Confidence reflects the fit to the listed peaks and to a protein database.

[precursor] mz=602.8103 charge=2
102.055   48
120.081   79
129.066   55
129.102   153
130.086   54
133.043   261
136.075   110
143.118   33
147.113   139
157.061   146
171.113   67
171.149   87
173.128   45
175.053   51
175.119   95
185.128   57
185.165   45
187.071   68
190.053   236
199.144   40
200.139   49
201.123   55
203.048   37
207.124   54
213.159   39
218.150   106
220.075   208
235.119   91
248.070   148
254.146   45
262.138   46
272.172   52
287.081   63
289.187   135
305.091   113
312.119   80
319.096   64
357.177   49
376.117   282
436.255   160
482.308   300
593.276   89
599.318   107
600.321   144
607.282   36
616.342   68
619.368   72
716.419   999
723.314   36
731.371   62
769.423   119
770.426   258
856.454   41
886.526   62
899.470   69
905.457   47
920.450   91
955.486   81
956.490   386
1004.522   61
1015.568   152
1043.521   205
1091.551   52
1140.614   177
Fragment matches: imm(E) (102.055); y1 (175.119); b1 (190.053); y2 (272.172); b3-CH4SO (312.119); b2 (319.096); b3 (376.117); y4 (482.308); y5 (619.368); y6 (716.419); b6 (723.314); y8 (886.526); y9 (1015.568)
Suggested sequence: (+42.01)-M(+15.99)EGIPHPIPR
Conf.: 99%
PTMs: acetylation on the N-terminus and oxidation on M1
Elemental formula: C53H85N15O15S
Intensity explained: 33%
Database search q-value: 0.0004
Observed mass: 1203.606 Da
Order taken from the database: P7-I8

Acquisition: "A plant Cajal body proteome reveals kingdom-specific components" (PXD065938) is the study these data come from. Sample: Nicotiana benthamiana. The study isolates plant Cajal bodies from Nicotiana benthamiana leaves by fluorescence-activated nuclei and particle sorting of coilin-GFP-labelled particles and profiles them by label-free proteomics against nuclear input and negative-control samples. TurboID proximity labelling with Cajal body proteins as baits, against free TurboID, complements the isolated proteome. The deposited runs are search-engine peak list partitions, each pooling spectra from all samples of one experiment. The digesting enzyme was trypsin. Fragment peaks have been charge-reduced to 1+ wherever their charge could be determined.